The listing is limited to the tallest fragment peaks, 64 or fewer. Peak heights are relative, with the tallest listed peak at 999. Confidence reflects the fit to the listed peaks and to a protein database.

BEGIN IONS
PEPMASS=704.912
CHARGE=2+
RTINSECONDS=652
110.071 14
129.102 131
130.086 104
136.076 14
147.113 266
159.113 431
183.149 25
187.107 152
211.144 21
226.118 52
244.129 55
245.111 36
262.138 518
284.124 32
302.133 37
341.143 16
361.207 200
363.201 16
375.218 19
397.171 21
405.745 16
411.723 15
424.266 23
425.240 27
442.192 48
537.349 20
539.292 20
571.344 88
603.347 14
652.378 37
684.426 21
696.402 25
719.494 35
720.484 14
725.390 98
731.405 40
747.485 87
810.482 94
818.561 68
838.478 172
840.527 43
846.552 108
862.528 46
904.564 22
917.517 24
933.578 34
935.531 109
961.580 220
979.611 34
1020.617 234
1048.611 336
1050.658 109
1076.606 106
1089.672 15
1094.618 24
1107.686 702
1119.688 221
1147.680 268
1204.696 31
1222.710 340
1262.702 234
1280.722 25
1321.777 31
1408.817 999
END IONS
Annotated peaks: 147.113: y1; 262.138: y2; 361.207: y3; 571.344: y5; 684.426: y6; 840.527: y7; 1050.658: y9; 1107.686: y10; 1222.710: y11; 1321.777: y12; 187.107: b2; 302.133: b3; 725.390: b7; 363.201: b7²⁺; 838.478: b8; 935.531: b9; 1048.611: b10; 1147.680: b11; 1262.702: b12; 129.102: y1-H2O; 130.086: y1-NH3; 244.129: y2-H2O; 245.111: y2-NH3; 1089.672: y10-H2O; 1204.696: y11-H2O; 603.347: y11-NH3²⁺; 284.124: b3-H2O; 341.143: b4-H2O; 917.517: b9-H2O; 159.113: a2; 810.482: a8; 1020.617: a10; 1119.688: a11; 696.402: parent-NH3²⁺; 1408.817: parent; 183.149: internal PI-CO; 211.144: internal PI; 424.266: internal GPIR; 425.240: internal PIVD
Leading candidate: SVDGPIRLPIVDK
Estimated confidence: near certain
Close rivals: none found
Intensity explained: 85% | Cleavages seen: 11 of 12 | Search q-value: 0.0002 | Precursor neutral mass: 1407.809 Da | Residues whose order the peaks leave open: P5-I6

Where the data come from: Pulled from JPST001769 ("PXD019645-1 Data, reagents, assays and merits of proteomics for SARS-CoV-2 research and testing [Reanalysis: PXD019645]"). The enzyme used for digestion was trypsin. The measurements were made on Orbitrap Fusion Lumos.